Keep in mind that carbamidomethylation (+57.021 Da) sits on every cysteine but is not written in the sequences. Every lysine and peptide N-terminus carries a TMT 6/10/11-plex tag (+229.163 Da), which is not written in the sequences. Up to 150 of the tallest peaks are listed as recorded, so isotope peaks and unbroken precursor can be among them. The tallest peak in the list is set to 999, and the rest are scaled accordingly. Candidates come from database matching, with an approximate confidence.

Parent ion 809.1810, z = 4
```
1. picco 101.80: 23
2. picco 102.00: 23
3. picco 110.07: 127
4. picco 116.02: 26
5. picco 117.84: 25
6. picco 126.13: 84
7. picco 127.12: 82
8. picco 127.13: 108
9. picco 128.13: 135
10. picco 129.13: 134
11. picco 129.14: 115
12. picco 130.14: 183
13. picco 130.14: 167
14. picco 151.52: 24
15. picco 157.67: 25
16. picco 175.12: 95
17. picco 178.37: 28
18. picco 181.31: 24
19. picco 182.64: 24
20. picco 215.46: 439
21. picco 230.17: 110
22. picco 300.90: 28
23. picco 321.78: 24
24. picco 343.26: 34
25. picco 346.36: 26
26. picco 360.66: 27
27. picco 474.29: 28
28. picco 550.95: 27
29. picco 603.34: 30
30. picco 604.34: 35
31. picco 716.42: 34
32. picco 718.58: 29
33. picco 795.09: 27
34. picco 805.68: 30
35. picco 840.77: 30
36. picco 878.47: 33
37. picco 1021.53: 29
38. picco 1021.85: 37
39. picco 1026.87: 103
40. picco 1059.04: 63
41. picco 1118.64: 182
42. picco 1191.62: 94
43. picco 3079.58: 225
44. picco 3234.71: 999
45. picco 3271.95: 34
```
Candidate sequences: {"LMELHGEGSSSGKATGDETGAKVER": 0.90}
Calculated mass: 3232.6966 Da
Mass error: -0.5 ppm
Intensity explained: 40%
Neutral mass: 3232.695 Da
Order taken from the database: H5-D17, E18-E24
Peak assignments: y1 = 175.12; y8 = 1118.64; b1 = 343.26; b2 = 474.29; b3 = 603.34; b4 = 716.42; b7-H2O = 1021.53; H immonium = 110.07; cleaved tag = 230.17; reporter ion = 126.13; reporter ion = 127.12; reporter ion = 127.13; reporter ion = 128.13; reporter ion = 129.13; reporter ion = 129.14; reporter ion = 130.14; reporter ion = 130.14

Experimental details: The specimen is from Homo sapiens. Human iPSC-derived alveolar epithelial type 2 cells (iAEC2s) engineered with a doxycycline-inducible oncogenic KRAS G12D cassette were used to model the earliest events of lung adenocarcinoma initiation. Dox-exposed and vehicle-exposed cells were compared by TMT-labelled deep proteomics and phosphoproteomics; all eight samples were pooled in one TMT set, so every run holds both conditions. The sample: strain: iPSC line with NKX2-1 GFP and SFTPC tdTomato reporters; material: iPSC-derived alveolar epithelial type 2 cells; genotype: doxycycline-inducible KRAS G12D in AAVS1; extract: whole proteome; tmt mix: doxycycline vs vehicle. Cleaved with trypsin. Instrument: Q Exactive HF-X. Fragment m/z values are singly charged equivalents where a charge could be assigned, and as recorded otherwise.